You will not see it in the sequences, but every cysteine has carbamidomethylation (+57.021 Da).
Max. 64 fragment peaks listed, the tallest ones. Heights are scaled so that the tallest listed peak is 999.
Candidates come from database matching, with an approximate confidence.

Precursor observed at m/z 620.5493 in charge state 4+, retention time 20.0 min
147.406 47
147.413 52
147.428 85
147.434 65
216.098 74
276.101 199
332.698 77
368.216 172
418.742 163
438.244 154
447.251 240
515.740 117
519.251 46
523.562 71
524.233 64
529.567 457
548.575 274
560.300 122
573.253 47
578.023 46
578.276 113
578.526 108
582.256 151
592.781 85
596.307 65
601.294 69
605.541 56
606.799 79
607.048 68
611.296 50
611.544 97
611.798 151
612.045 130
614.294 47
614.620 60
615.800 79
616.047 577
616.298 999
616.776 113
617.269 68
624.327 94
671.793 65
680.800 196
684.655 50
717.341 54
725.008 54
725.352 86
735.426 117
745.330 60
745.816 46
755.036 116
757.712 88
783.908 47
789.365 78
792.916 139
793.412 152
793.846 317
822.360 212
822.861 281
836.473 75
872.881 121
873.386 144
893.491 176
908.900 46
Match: LGHRSLATGPEQSDICHTGSEAR
Probability: 99%
Mods: only the fixed ones
Molecular formula: C100H163N35O37S
Theoretical neutral mass: 2478.1670 Da
Bonds covered: 11 of 22
Precursor neutral mass: 2478.168 Da
Residues the ladder does not order: H3-L6, P10-E11, I15-T18, G19-R23
Fragment assignments:
147.406 47 ?
147.413 52 ?
147.428 85 ?
147.434 65 ?
216.098 74 internal QS
276.101 199 ?
332.698 77 b6²⁺
368.216 172 b7²⁺
418.742 163 b8²⁺
438.244 154 b9-H2O²⁺
447.251 240 b9²⁺
515.740 117 y9²⁺
519.251 46 y5
523.562 71 ?
524.233 64 ?
529.567 457 y14³⁺
548.575 274 y15³⁺
560.300 122 b11²⁺
573.253 47 y10²⁺
578.023 46 y21⁴⁺
578.276 113 y21⁴⁺ 13C
578.526 108 y21⁴⁺ 13C2
582.256 151 y16³⁺
592.781 85 ?
596.307 65 ?
601.294 69 ?
605.541 56 ?
606.799 79 ?
607.048 68 ?
611.296 50 ?
611.544 97 ?
611.798 151 ?
612.045 130 ?
614.294 47 ?
614.620 60 ?
615.800 79 ?
616.047 577 parent-H2O⁴⁺
616.298 999 parent-NH3⁴⁺
616.776 113 y11²⁺
617.269 68 ?
624.327 94 b12²⁺
671.793 65 y12-H2O²⁺
680.800 196 y12²⁺
684.655 50 ?
717.341 54 ?
725.008 54 ?
725.352 86 b14²⁺
735.426 117 b7
745.330 60 ?
745.816 46 ?
755.036 116 ?
757.712 88 ?
783.908 47 ?
789.365 78 y22³⁺
792.916 139 ?
793.412 152 ?
793.846 317 y14²⁺
822.360 212 y15²⁺
822.861 281 y15²⁺ 13C
836.473 75 b8
872.881 121 y16²⁺
873.386 144 y16²⁺ 13C
893.491 176 b9
908.900 46 ?

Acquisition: The sample: run type: standard. The experiment used HCD for fragmentation. Material: synthetic peptides.